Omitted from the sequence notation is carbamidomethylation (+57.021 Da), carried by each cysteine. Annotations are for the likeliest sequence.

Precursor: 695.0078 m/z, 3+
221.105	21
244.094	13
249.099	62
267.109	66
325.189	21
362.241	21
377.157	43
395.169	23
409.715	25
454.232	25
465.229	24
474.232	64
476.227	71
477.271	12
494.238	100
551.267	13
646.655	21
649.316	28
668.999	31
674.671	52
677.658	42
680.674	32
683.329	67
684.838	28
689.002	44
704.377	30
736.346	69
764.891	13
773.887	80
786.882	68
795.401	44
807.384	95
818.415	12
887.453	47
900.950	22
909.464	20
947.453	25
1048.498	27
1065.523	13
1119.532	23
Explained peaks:
362.241 → y3
477.271 → y4
649.316 → y6
736.346 → y7
807.384 → y8
1065.523 → y10
795.401 → y15²⁺
267.109 → b2
395.169 → b4
494.238 → b5
704.377 → b7
818.415 → b8
409.715 → b8²⁺
947.453 → b9
474.232 → b9²⁺
1119.532 → b11
1048.498 → y10-NH3
786.882 → y15-NH3²⁺
249.099 → b2-H2O
377.157 → b4-H2O
476.227 → b5-H2O
465.229 → b9-H2O²⁺
551.267 → b11-H2O²⁺
689.002 → precursor-H2O³⁺
244.094 → internal NE
325.189 → internal PLN
454.232 → internal PLNE
Best candidate: EHGAVPLNEATR[+0.9840]ASGDDKSK
Confidence: probable
Calculated monoisotopic mass: 2081.9978 Da
From protein: UBX domain-containing protein 2B (UBXN2B, Q14CS0)
Location: 94-113
Species: Homo sapiens
Observed mass: 2082.002 Da
Residues the ladder does not order: E1-H2, G3-A4, P6-L7, G15-D16, K18-K20

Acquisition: The sample under study is from Homo sapiens. The protein sample was treated with trypsin for digestion. The fragmentation method was HCD.